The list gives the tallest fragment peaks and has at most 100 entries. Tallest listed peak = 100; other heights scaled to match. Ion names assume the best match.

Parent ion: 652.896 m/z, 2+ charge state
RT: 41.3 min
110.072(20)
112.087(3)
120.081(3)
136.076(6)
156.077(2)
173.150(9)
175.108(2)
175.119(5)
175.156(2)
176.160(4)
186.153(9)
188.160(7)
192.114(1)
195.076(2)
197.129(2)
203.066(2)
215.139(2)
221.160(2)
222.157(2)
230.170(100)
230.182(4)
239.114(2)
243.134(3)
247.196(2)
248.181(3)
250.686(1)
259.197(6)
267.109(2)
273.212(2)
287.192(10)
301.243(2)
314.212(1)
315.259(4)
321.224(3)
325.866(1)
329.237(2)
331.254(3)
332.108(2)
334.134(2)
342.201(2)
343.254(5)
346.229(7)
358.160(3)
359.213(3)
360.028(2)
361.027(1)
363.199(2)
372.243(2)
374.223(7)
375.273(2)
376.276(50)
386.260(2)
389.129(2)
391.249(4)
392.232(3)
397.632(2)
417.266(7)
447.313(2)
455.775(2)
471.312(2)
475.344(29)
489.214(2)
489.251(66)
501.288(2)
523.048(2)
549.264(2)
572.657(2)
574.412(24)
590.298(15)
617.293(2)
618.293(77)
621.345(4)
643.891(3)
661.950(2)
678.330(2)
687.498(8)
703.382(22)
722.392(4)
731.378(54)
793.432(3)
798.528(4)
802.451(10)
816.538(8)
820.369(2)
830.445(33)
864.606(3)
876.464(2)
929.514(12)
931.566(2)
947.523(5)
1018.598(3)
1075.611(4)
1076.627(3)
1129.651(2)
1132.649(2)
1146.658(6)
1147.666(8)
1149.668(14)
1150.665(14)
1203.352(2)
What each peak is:
376.276: y1
475.344: y2
574.412: y3
687.498: y4
816.538: y5
931.566: y6
1018.598: y7
287.192: b1
374.223: b2
489.251: b3
618.293: b4
731.378: b5
830.445: b6
929.514: b7
798.528: y5-18
501.288: y7-17^2
259.197: a1
346.229: a2
590.298: a4
703.382: a5
802.451: a6
643.891: prec-18^2
203.066: int(SD)
215.139: int(EI-28)
243.134: int(EI)
332.108: int(SDE)
342.201: int(EIV)
358.160: int(DEI)
230.170: intact tag
Sequences that fit:
1. [TMT6plex]-GSDEIVVK[TMT6plex] [0.99]
PTMs: a TMT 6/10/11-plex tag on the N-terminus and a TMT 6/10/11-plex tag on K8
Elemental formula: C52[13C]8H103N11[15N]2O18
Theoretical neutral mass: 1303.7753 Da
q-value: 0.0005
Protein match: DNA/RNA-binding protein Alba-like domain-containing protein (KIW84_052054, A0A9D5AGX4)
Protein positions: 44-51
Residues the ladder does not order: none

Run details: Source organism: Lathyrus oleraceus subsp. oleraceus. Sample details: material: seed protein isolate. Digest: trypsin. Mass spectrometer Q Exactive, fragmentation HCD.